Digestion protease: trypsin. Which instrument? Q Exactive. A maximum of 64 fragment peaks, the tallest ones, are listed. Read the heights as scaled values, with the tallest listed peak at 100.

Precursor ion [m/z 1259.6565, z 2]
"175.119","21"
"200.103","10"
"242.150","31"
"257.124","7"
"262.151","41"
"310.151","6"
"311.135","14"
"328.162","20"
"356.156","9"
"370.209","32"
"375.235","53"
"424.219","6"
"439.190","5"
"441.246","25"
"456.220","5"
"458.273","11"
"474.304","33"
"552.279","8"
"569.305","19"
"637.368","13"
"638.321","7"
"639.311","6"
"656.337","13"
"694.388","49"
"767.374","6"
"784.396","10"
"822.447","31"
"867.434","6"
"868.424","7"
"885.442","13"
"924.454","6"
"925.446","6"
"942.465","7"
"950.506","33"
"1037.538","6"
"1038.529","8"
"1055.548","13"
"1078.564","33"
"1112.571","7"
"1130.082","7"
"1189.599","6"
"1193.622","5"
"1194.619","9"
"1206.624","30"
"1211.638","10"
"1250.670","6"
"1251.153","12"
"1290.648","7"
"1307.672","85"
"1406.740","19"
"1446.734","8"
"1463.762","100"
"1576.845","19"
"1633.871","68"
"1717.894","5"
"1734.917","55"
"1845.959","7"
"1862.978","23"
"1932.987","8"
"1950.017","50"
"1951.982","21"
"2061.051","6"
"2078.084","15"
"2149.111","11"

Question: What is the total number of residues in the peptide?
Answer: The peptide has 23 residues.

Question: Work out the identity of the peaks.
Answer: {"y1": 175.119, "y2": 262.151, "y3": 375.235, "y4": 474.304, "y5": 637.368, "y6": 694.388, "y7": 822.447, "y8": 950.506, "y9": 1078.564, "y10": 1206.624, "y11": 1307.672, "y12": 1406.740, "y13": 1463.762, "y14": 1576.845, "y15": 1633.871, "y16": 1734.917, "y17": 1862.978, "y18": 1950.017, "y20": 2149.111, "b2": 242.150, "b3": 370.209, "b4": 441.246, "b5": 569.305, "b6": 656.337, "b7": 784.396, "b8": 885.442, "b9": 942.465, "b10": 1055.548, "b11": 1112.571, "b12": 1211.638, "y10-NH3": 1189.599, "y11-NH3": 1290.648, "y13-NH3": 1446.734, "y16-NH3": 1717.894, "y17-NH3": 1845.959, "y18-NH3": 1932.987, "y19-NH3": 2061.051, "y21-H2O++": 1130.082, "b4-NH3": 424.219, "b5-NH3": 552.279, "b6-H2O": 638.321, "b6-NH3": 639.311, "b7-NH3": 767.374, "b8-H2O": 867.434, "b8-NH3": 868.424, "b9-H2O": 924.454, "b9-NH3": 925.446, "b10-H2O": 1037.538, "b10-NH3": 1038.529, "b12-H2O": 1193.622, "b12-NH3": 1194.619, "prec-NH3++": 1251.153, "internal QA": 200.103, "internal QQ": 257.124, "internal QQA": 328.162, "internal QQAQ": 456.220}

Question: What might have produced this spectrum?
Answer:
1) LQQAQSQTGLGVTQQQQGYVLSR 99%

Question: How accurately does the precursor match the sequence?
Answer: The computed m/z is 1259.6541; the error is therefore +1.9 ppm.

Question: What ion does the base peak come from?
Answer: It is y13 at m/z 1463.762: the last 13 residues (GVTQQQQGYVLSR), charge 1+.

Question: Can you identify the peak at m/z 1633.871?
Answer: At m/z 1633.871 the ion is y15, which denotes the last 15 residues (GLGVTQQQQGYVLSR), charge 1+.